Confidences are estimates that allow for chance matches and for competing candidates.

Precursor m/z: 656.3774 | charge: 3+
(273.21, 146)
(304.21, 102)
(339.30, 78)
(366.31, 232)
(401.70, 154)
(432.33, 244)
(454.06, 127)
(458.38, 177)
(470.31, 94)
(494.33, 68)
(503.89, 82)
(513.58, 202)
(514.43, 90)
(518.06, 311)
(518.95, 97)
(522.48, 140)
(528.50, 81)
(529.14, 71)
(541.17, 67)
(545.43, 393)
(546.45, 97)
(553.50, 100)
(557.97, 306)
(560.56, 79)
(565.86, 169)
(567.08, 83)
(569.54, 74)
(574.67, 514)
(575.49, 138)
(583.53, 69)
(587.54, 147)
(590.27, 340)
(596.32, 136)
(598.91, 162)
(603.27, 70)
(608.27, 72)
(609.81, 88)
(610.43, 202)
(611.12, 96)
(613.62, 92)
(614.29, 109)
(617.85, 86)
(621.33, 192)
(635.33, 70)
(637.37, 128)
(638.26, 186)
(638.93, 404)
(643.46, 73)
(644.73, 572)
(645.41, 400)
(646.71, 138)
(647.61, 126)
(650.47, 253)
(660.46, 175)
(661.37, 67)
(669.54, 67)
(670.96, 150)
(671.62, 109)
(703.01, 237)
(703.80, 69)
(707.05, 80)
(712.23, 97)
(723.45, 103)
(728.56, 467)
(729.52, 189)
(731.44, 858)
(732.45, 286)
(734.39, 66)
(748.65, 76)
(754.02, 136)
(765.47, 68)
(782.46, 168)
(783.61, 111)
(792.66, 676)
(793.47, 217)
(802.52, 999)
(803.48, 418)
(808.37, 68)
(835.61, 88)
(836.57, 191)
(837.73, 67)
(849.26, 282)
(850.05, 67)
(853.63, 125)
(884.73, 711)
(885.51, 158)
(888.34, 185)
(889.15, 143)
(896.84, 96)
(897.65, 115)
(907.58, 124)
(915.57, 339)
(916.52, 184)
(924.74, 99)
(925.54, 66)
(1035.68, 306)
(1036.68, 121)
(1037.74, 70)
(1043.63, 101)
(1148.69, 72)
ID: QAAIKDLLAQLAADIKER, 0.99
Species: Chlamydomonas reinhardtii; Precursor neutral mass: 1966.110 Da; Order taken from the database: Q1-A2, E17-R18
What each peak is: 304.21 = y2, 432.33 = y3, 545.43 = y4, 273.21 = y4++, 660.46 = y5, 731.44 = y6, 802.52 = y7, 915.57 = y8, 1043.63 = y9, 522.48 = y9++, 557.97 = y10++, 670.96 = y12++, 728.56 = y13++, 792.66 = y14++, 849.26 = y15++, 884.73 = y16++, 590.27 = y16+++, 853.63 = b8, 583.53 = b11++, 712.23 = b14++, 643.46 = y5-NH3, 494.33 = b5-H2O, 723.45 = b7-NH3, 836.57 = b8-NH3, 518.06 = b10-H2O++, 1148.69 = b11-NH3, 645.41 = b13-H2O++, 366.31 = b4-H2O or y6++, 650.47 = prec-H2O+++, 546.45 = y4 iso1, 661.37 = y5 iso1, 732.45 = y6 iso1, 803.48 = y7 iso1, 837.73 = b8-NH3 iso1, 916.52 = y8 iso1

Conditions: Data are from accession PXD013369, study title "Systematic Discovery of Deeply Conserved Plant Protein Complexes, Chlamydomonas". Species sampled: Chlamydomonas reinhardtii. Sample details: run type: fraction series; strain: UTEX 2337 (cell wall-less); material: whole cells; extract: nuclear extract (CelLytic PN kit); method: size exclusion fractionation (BioSep-SEC-s4000), Orbitrap Fusion; fraction: 34. Digested with trypsin. Fragment tolerance: 0.5 m/z.